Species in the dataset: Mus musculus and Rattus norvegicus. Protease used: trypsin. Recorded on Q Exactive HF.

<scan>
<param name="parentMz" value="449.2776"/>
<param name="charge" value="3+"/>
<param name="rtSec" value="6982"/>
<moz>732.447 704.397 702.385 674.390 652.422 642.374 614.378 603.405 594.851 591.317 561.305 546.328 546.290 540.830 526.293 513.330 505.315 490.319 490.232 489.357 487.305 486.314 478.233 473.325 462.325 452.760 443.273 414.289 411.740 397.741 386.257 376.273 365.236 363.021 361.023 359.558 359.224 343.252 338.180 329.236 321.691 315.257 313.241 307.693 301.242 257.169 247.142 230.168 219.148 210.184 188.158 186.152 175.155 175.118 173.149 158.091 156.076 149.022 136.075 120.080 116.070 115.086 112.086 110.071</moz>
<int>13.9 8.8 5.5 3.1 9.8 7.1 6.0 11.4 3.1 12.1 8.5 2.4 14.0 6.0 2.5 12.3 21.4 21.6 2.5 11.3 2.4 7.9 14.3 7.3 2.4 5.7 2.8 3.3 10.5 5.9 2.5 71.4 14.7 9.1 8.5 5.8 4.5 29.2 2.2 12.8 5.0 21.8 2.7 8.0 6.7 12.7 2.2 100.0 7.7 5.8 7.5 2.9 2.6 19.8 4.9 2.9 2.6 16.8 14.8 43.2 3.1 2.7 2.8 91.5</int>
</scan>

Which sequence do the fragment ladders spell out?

Precursor record: m/z 449.2776 | charge 3+ | neutral mass 1344.811 Da.

From a start of water plus a proton (19.018), the y ions read from the C-terminal end:
y1 376.273: +357.255 = K(+229.16)
y2 513.330: +137.057 = H
y3 614.378: +101.048 = T
The whole peptide (MH+) lies 731.44 above the last y ion, matching unidentified residues

b-ion ladder, read starting at the N-terminus, from a single proton (1.007):
b1 343.252: +342.245 = L/I with the terminal +229.16
b2 490.319: +147.067 = F
b3 603.405: +113.086 = L/I
b4 732.447: +129.042 = E
Delta mass, final b ion to full peptide (MH+ minus water): 595.36 = unidentified residues

With a calculated mass of 1344.817 Da, [+229.1629]-IFLETHK[+229.1629] is the matched peptide. Caveat: nothing in these steps tells L from I.

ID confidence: 98%
Assigned peaks: 376.27 is y1, 513.33 is y2, 257.17 is y2^2+, 614.38 is y3, 307.69 is y3^2+, 343.25 is b1, 490.32 is b2, 603.41 is b3, 732.45 is b4, 315.26 is a1, 462.33 is a2, 443.27 is precursor-H2O^3+, 110.07 is imm. H, 120.08 is imm. F, 230.17 is cleaved tag